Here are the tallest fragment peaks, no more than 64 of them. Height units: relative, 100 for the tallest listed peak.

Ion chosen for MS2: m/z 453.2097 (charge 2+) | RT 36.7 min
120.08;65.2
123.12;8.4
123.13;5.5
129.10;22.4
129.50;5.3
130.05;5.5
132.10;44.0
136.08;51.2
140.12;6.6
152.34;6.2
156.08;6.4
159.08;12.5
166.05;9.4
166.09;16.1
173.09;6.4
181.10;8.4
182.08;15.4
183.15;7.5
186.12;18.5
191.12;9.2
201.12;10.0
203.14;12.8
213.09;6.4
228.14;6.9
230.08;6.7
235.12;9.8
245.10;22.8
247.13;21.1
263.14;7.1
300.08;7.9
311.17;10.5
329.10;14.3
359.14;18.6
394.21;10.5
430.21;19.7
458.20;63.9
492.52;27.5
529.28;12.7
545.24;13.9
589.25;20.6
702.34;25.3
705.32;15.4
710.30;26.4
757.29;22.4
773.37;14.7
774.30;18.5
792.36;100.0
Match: M(ox)PNVSNDL, high, 99%
Elemental formula: C36H60N10O15S; Monoisotopic mass: 904.3960 Da; Precursor error: +9.7 ppm; Bond coverage: 6 of 7; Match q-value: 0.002; Order not shown by the fragments: M1-P2
Fragment assignments: 132.10: y1, 247.13: y2, 245.10: b2, 359.14: b3, 458.20: b4, 545.24: b5, 774.30: b7, 181.10: b2-CH4SO, 394.21: b4-CH4SO, 757.29: b7-NH3, 430.21: a4, 311.17: int PNV

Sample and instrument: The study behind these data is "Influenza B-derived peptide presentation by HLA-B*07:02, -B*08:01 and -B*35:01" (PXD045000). Organism: Homo sapiens. Sample conditions: strain: C1R.B*35:01; material: B-lymphoblastoid cells; genotype: transfected with HLA-B*35:01; treatment: uninfected; extract: HLA class I peptides immunopurified with W6/32 antibody; fraction: pool 5. The peptides under study were measured in the absence of a protease digestion step. Run on Q Exactive.